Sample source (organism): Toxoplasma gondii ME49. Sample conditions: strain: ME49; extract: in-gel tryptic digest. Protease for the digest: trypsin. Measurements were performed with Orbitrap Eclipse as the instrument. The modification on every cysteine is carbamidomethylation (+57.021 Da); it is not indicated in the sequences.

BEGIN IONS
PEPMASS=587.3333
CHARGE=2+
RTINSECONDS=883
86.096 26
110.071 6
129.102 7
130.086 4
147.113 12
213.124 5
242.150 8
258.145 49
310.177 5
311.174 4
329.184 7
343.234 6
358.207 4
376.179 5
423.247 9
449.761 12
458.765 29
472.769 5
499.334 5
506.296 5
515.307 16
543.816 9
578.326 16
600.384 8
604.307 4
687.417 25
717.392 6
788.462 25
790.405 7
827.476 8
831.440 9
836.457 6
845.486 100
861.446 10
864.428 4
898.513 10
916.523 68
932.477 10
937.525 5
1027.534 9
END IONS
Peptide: SGLAGTSTRPVK (0.99)
PTMs: none | Chemical formula: C49H88N16O17 | Calculated mass: 1172.6513 Da | Mass error: +0.6 ppm | Bonds covered: 10 of 11 | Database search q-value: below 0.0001 | Protein: Polo kinase (TGME49_252500, S8F7N5) | Protein positions: 630-641 | Species: Toxoplasma gondii | Measured neutral mass: 1172.652 Da
Peak assignments: 86.096 imm(L/I), 129.102 y1-H2O, 130.086 y1-NH3, 147.113 y1, 242.150 int. GLA, 258.145 b3, 311.174 b4-H2O, 329.184 b4, 343.234 y3, 423.247 y8++, 449.761 y9-H2O++, 458.765 y9++, 499.334 y4, 506.296 y10-H2O++, 515.307 y10++, 543.816 y11++, 578.326 parent-H2O++, 600.384 y5, 687.417 y6, 788.462 y7, 827.476 y8-H2O, 831.440 b9, 845.486 y8, 898.513 y9-H2O, 916.523 y9